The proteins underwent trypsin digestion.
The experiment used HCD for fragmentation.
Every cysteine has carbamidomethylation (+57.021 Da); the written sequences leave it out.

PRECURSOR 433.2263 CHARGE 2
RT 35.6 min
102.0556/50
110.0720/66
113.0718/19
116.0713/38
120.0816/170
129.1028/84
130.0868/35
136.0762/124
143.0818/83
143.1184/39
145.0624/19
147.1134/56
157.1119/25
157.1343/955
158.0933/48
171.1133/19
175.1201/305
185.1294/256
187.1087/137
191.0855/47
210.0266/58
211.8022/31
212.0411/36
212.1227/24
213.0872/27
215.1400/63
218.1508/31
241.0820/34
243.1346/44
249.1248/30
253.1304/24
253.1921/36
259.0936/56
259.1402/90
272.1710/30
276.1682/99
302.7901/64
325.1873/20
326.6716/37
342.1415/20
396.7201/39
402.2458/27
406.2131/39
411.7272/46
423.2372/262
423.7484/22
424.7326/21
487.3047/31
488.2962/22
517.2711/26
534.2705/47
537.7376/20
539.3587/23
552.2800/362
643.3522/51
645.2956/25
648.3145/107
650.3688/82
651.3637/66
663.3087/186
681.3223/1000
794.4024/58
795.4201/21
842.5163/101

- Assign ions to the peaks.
    175.1201 y1 +R
  276.1682 y2 +T
  423.2372 y3 +F
  552.2800 y4 +E
  681.3223 y5 +E
  794.4024 y6 +L
  185.1294 b2 +AL
  158.0933 y1-NH3
  259.1402 y2-NH3
  406.2131 y3-NH3
  534.2705 y4-H2O
  663.3087 y5-H2O
  157.1343 a2
  215.1400 internal LE-CO
  241.0820 internal EE-H2O
  243.1346 internal LE
  249.1248 internal FT
  259.0936 internal EE
  102.0556 imm. E
  120.0816 imm. F

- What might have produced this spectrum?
  ALEEFTR
Assignment confidence: 0.99

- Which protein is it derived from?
  Dehydrogenase/reductase SDR family member 7B (Dhrs7b, Q5RJY4, Rattus norvegicus), residues 88 to 94.

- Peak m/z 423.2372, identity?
  That peak, m/z 423.2372, is y3: the last 3 residues (FTR), charge 1+.

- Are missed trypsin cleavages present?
  No.